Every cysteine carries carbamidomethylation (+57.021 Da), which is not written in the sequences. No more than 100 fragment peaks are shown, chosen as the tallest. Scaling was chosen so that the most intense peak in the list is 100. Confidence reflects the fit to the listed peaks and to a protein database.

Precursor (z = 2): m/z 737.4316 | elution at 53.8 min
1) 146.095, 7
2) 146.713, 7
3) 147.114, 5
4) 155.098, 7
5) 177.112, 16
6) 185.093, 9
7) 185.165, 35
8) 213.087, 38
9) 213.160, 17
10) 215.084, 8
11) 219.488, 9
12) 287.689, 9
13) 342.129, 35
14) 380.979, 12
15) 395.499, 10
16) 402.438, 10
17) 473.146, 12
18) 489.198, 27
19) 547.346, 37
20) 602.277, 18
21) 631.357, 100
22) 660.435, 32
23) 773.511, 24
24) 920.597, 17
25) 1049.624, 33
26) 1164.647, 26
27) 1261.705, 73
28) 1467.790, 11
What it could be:
1. LVPDEFIISLLSK (99%)
Monoisotopic mass: 1472.8490 Da; Precursor mass error: -0.3 ppm; Bonds covered: 8 of 12; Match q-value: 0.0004; Protein: Probable adenylate kinase 6, chloroplastic (At2g39270, Q84JF7); Residues whose order the peaks leave open: L1-V2, S9-S12
Identified fragments:
y1: 147.114
y5: 547.346
y6: 660.435
y7: 773.511
y8: 920.597
y9: 1049.624
y10: 1164.647
y11: 1261.705
y11++: 631.357
b2: 213.160
a2: 185.165
internal PD-CO: 185.093
internal PD: 213.087
internal PDE: 342.129
internal PDEF: 489.198

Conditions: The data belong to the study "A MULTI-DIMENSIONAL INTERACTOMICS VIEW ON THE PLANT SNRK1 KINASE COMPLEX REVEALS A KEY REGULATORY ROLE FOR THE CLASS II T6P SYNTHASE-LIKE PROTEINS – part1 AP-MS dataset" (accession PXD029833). Taxonomy: Arabidopsis thaliana. The peptides come from proteins digested with trypsin.